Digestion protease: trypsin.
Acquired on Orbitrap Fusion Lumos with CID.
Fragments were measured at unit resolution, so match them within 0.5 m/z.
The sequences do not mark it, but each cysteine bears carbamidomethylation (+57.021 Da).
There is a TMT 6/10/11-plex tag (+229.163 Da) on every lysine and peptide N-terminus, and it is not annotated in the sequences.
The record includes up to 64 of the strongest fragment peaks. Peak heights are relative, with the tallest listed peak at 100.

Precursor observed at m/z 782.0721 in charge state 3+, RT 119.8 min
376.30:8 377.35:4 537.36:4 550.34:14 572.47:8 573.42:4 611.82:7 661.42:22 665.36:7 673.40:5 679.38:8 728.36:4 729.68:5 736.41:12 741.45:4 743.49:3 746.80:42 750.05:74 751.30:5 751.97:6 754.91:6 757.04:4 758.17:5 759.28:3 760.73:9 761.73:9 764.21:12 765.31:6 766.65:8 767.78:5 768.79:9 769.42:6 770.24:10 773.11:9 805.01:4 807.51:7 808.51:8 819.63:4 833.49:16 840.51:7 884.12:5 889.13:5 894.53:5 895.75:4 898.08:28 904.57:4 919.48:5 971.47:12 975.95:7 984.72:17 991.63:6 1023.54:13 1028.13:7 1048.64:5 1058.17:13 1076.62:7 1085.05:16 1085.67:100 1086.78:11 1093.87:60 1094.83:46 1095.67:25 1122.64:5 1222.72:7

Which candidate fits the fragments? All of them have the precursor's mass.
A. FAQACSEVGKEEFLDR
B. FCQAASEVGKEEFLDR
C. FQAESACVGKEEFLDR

B, i.e. FCQAASEVGKEEFLDR. Matched b and y ions by option: 19 for A, 25 for B and 17 for C.

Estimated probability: 0.99
Fragment ions: 550.34 = y4 | 679.38 = y5 | 808.51 = y6 | 1222.72 = y8 | 611.82 = y8++ | 805.01 = y12++ | 840.51 = y13++ | 904.57 = y14++ | 984.72 = y15++ | 537.36 = b2 | 665.36 = b3 | 736.41 = b4 | 807.51 = b5 | 894.53 = b6 | 1023.54 = b7 | 1122.64 = b8 | 833.49 = b11++ | 898.08 = b12++ | 971.47 = b13++ | 1028.13 = b14++ | 1085.67 = b15++ | 661.42 = y9++ or y5-H2O